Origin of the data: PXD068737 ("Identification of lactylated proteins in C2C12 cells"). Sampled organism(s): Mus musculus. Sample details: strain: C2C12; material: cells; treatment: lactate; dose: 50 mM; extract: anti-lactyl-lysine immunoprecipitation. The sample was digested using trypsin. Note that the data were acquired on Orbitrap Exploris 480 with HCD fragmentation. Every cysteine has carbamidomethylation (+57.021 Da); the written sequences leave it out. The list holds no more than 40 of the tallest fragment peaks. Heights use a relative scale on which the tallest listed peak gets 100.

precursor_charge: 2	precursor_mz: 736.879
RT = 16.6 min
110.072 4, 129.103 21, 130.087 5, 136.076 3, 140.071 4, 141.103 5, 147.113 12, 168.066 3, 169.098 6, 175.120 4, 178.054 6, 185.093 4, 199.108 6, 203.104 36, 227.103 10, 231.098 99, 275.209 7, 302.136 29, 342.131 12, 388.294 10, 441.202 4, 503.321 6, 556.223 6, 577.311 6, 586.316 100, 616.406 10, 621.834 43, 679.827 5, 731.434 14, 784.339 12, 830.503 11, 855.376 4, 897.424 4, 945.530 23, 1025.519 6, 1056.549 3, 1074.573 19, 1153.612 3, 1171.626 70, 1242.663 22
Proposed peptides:
  TEAPEDVDLDLKK (near certain, 99%)
Explained intensity: 90%; Bonds covered: 11 of 12; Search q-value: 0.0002; Taxon: Mus musculus; Neutral mass: 1471.743 Da; Order not fixed by the main ion series: T1-E2
Annotation:
147.113 y1+
275.209 y2+
388.294 y3+
503.321 y4+
616.406 y5+
731.434 y6+
830.503 y7+
945.530 y8+
1074.573 y9+
1171.626 y10+
586.316 y10++
1242.663 y11+
621.834 y11++
231.098 b2+
302.136 b3+
129.103 y1-H2O+
130.087 y1-NH3+
1153.612 y10-H2O+
577.311 y10-H2O++
203.104 a2+
141.103 int AP-CO
169.098 int AP
199.108 int PE-CO
227.103 int PE
342.131 int PED
441.202 int PEDV